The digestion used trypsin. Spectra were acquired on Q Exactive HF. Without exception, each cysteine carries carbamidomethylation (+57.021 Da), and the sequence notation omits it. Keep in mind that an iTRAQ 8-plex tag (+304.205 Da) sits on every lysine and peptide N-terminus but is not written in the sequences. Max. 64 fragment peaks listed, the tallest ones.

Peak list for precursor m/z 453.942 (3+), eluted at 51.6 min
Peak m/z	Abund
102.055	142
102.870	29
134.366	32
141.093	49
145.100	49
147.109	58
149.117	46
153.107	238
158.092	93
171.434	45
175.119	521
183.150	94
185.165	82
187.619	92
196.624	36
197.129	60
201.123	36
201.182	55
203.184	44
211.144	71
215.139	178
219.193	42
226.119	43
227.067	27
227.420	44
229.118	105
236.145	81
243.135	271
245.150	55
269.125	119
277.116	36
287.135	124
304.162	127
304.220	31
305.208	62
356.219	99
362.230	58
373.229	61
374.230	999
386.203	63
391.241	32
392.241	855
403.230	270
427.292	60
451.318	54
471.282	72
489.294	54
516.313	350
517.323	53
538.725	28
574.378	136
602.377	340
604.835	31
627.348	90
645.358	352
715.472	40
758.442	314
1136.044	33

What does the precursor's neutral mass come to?
1358.804 Da, found by subtracting 1.00728 from the m/z and multiplying the difference by 3.

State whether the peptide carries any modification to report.
No, none.

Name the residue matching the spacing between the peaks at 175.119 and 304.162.
A difference of 129.043 is observed; it matches glutamate (E), residue mass 129.043.

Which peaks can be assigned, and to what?
y1 +R = 175.12, y2 +E = 304.16, y3 +V = 403.23, y4 +I = 516.31, y5 +E = 645.36, y6 +L = 758.44, b1 +S = 392.24, b2 +P = 489.29, b3 +L = 602.38, b4 +L = 715.47, y1-NH3 = 158.09, y2-NH3 = 287.14, y3-NH3 = 386.20, y5-H2O = 627.35, b2-H2O = 471.28, a3 = 574.38, internal PL-CO = 183.15, internal VE-CO = 201.12, internal PL = 211.14, internal LE-CO = 215.14, internal VE = 229.12, internal LE = 243.14, internal LLE = 356.22, E immonium = 102.06

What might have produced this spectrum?
SPLLEIVER
ID confidence: 99%
Other contenders: nothing close

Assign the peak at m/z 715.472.
Assignment for m/z 715.472: b4, i.e. the first 4 residues (SPLL), charge 1+.

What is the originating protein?
Twinfilin-1 (TWF1, A0A452FT74), residues 318 to 326.

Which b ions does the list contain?
b1, b2, b3 and b4.

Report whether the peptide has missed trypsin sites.
None.